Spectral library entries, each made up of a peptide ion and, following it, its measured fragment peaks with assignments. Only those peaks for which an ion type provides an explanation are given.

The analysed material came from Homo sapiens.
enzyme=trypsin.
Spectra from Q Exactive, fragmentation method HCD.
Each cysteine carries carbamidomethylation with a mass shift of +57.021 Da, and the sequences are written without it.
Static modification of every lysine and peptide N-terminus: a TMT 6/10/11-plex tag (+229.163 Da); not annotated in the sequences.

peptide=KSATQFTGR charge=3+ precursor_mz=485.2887
mass=867.432, height=0.140 (y8)
mass=780.402, height=0.053 (y7)
mass=709.363, height=0.069 (y6)
mass=608.316, height=0.050 (y5)
mass=561.342, height=0.103 (b6^2+)
mass=487.806, height=0.329 (b5^2+)
mass=480.257, height=0.072 (y4)
mass=479.618, height=0.060 (precursor-17^3+)
mass=423.776, height=0.190 (b4^2+)
mass=373.252, height=0.077 (b3^2+)
mass=337.733, height=0.101 (b2^2+)
mass=316.163, height=0.052 (y3-17)
mass=294.218, height=0.057 (b1^2+)
mass=232.140, height=0.053 (y2)
mass=230.170, height=1.000 (intact tag)
mass=215.114, height=0.049 (y2-17)
mass=175.119, height=0.305 (y1)
mass=158.092, height=0.167 (y1-17)
mass=120.081, height=0.215 (Imm-F)
Est. probability: 99%

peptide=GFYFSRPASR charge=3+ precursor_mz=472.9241
mass=966.473, height=0.069 (y8-17)
mass=803.414, height=0.179 (y7-17)
mass=744.391, height=0.125 (b4)
mass=656.347, height=0.208 (y6-17)
mass=597.322, height=0.305 (b3)
mass=569.329, height=0.198 (a3)
mass=494.768, height=0.037 (b6^2+ M+1)
mass=494.266, height=0.031 (b6^2+)
mass=466.919, height=0.029 (precursor-18^3+)
mass=434.259, height=0.381 (b2)
mass=430.241, height=0.505 (y4)
mass=413.213, height=0.098 (y4-17)
mass=412.230, height=0.030 (y4-18)
mass=406.265, height=0.114 (a2)
mass=333.187, height=0.070 (y3)
mass=287.191, height=0.151 (b1)
mass=256.128, height=0.032 (int PAS)
mass=235.108, height=0.045 (int FS)
mass=230.170, height=1.000 (intact tag)
mass=215.624, height=0.042 (y4^2+)
mass=207.113, height=0.305 (y4-17^2+)
mass=175.119, height=0.434 (y1)
mass=158.092, height=0.176 (y1-17)
mass=136.076, height=0.398 (Imm-Y)
mass=120.081, height=0.913 (Imm-F)
Est. probability: 99%

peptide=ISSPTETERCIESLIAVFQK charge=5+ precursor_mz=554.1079
mass=1000.516, height=0.031 (b16-17^2+)
mass=1000.027, height=0.061 (b16-18^2+)
mass=973.515, height=0.113 (b15^2+)
mass=964.508, height=0.074 (b15-18^2+)
mass=916.968, height=0.271 (b14^2+)
mass=907.963, height=0.425 (b14-18^2+)
mass=860.425, height=0.381 (b13^2+)
mass=851.420, height=0.585 (b13-18^2+)
mass=821.510, height=0.089 (y5)
mass=816.909, height=0.153 (b12^2+)
mass=807.904, height=0.135 (b12-18^2+)
mass=752.388, height=0.074 (b11^2+)
mass=750.475, height=0.106 (y4)
mass=743.381, height=0.033 (b11-18^2+)
mass=715.418, height=0.063 (b5)
mass=697.409, height=0.035 (b5-18)
mass=651.404, height=0.583 (y3)
mass=634.375, height=0.034 (y3-17)
mass=615.831, height=0.031 (b9^2+)
mass=517.320, height=0.578 (b3)
mass=504.335, height=0.801 (y2)
mass=499.308, height=0.159 (b3-18)
mass=489.325, height=0.123 (a3)
mass=487.309, height=0.424 (y2-17)
mass=486.323, height=0.075 (y2-18)
mass=430.287, height=0.197 (b2)
mass=412.277, height=0.081 (b2-18)
mass=376.276, height=1.000 (y1)
mass=343.255, height=0.130 (b1)
mass=326.206, height=0.094 (y3^2+)
mass=317.692, height=0.030 (y3-17^2+)
mass=315.260, height=0.093 (a1)
mass=276.135, height=0.033 (int FQ)
mass=244.158, height=0.103 (y2-17^2+)
mass=230.171, height=0.350 (intact tag)
mass=201.124, height=0.033 (int SL)
mass=120.081, height=0.770 (Imm-F)
Est. probability: 99%